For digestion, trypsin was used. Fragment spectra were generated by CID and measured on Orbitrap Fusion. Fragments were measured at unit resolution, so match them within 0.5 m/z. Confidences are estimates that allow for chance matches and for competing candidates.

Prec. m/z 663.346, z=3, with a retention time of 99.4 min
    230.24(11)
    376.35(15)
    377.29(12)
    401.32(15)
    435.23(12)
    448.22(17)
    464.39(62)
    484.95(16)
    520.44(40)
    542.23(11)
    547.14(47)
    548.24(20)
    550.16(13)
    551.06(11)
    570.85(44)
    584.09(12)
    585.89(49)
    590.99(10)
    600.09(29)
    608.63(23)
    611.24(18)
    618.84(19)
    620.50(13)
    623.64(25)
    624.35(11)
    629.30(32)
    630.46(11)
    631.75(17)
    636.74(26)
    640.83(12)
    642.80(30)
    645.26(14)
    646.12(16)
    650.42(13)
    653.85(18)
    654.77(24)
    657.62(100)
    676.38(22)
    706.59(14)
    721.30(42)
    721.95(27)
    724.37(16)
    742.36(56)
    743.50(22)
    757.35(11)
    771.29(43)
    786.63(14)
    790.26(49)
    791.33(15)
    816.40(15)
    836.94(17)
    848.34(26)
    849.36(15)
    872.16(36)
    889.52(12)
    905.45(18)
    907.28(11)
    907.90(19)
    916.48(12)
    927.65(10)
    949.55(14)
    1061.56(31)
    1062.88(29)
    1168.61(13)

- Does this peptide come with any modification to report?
  Yes. Reportable: a TMT 6/10/11-plex tag on the N-terminus.

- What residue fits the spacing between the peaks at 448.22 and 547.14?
  With a residue mass of 99.07, valine (V) matches the gap of 98.92.

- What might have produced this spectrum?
  [+229.1629]-QALSIFGDHQDVMAAR
Confidence: confident

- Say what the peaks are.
  657.62 -> precursor-H2O³⁺ | 464.39 -> y8²⁺ | 742.36 -> b5 | 790.26 -> y7 | 547.14 -> y5 | 771.29 -> b12²⁺ | 721.30 -> b11²⁺ | 520.44 -> y14³⁺ | 872.16 -> b14²⁺ | 629.30 -> b4 | 1061.56 -> b8 | 623.64 -> y11²⁺ | 654.77 -> b10-H2O²⁺ | 743.50 -> b5 iso1 | 548.24 -> y5 iso1 | 907.90 -> b15²⁺ | 611.24 -> b4-H2O | 448.22 -> y4 | 791.33 -> y7 iso1 | 645.26 -> y6-NH3 | 550.16 -> y10²⁺ | 889.52 -> b6 | 630.46 -> b4 iso1 | 542.23 -> b3